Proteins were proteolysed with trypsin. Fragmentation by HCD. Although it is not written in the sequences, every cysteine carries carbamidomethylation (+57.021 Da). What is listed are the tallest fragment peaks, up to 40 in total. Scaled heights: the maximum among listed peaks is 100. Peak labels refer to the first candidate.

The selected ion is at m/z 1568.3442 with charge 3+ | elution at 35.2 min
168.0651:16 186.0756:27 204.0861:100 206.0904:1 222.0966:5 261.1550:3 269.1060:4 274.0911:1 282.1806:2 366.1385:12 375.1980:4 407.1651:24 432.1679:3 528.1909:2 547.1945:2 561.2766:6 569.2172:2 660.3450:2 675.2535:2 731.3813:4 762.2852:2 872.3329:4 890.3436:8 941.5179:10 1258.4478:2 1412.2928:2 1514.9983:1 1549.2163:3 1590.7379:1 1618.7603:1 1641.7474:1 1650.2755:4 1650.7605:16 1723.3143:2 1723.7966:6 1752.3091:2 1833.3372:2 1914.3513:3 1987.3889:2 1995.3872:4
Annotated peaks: none
Proposed sequence: unknown
Neutral mass: 4702.011 Da